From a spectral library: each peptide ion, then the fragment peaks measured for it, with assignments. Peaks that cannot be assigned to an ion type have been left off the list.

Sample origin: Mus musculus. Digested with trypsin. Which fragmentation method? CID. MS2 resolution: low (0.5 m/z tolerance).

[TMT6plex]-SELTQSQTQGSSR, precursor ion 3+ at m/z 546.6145
406.3,719 = y4
407.3,115 = y4 isotope
426.0,295 = y8^2
438.4,500 = b6^2
490.1,226 = y9^2
493.5,999 = b7-H2O^2
502.4,536 = b7^2
553.1,754 = b8^2
616.8,260 = b9^2
635.3,645 = y6
636.5,179 = y6 isotope
645.6,436 = b10^2
689.1,421 = b11^2
788.4,359 = b5
789.4,104 = b5 isotope
850.4,258 = y8
875.5,104 = b6
Match probability: 99%

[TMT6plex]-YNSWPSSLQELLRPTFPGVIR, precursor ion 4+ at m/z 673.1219
390.8,384 = b4^2
507.1,43 = b2
521.8,116 = y9^2
541.2,39 = y5
594.1,199 = b3
595.0,78 = b3 isotope
637.5,999 = y17^3
699.3,95 = y12^2 or y18^3
763.9,100 = y13^2
780.1,314 = b4
781.0,152 = b4 isotope
886.3,103 = y8
887.2,63 = y8 isotope
946.2,105 = b6-H2O or y17-H2O^2
955.5,717 = y17^2
Match probability: 99%

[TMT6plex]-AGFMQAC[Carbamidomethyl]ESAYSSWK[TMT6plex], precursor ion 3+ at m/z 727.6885
376.2,585 = y1
377.1,90 = y1 isotope
450.2,64 = y5^2
562.2,627 = y2
563.2,155 = y2 isotope
597.3,169 = b9-H2O^2
606.0,60 = b9^2
632.7,999 = b10-H2O^2
641.7,487 = b10^2
649.2,288 = y3
650.2,96 = y3 isotope
709.2,60 = y10^2
714.3,108 = b11-H2O^2
736.2,262 = y4
737.3,52 = y4 isotope
757.6,93 = b12-H2O^2
766.8,353 = b12^2
801.3,731 = b13-H2O^2
810.3,70 = b13^2
894.4,860 = b14-H2O^2
899.3,163 = y5
903.6,124 = b14^2 or y13-H2O^2
1282.4,92 = b10
Match probability: 99%

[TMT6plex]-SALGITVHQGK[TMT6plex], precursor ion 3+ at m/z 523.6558
349.7,602 = y4^2
376.1,56 = y1
377.7,245 = b6-H2O^2
386.6,59 = b6^2
399.3,143 = y5^2
427.2,179 = b7-H2O^2
433.2,750 = y2
434.2,81 = y2 isotope
449.8,56 = y6^2
501.3,172 = b3
502.2,61 = b3 isotope
504.8,678 = b8^2
517.8,999 = prec-H2O^3
561.2,662 = y3
568.8,905 = b9^2
671.2,106 = b5
698.3,318 = y4
754.2,108 = b6-H2O
772.2,241 = b6
871.3,401 = b7
872.3,85 = b7 isotope
Match probability: 99%

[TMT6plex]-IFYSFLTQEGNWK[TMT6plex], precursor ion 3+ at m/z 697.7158
359.1,35 = y1-NH3
376.2,411 = y1
377.2,84 = y1 isotope
495.8,44 = y6^2
551.4,138 = b7^2
562.3,245 = y2
563.3,66 = y2 isotope
615.3,42 = b8^2
653.1,46 = b3
680.0,497 = b9^2
733.2,185 = y4
734.2,102 = y4 isotope
858.7,999 = b12^2
862.2,69 = y5
863.2,41 = y5 isotope
887.2,47 = b5
1000.3,100 = b6
1101.4,49 = b7
1102.3,39 = b7 isotope
Match probability: 99%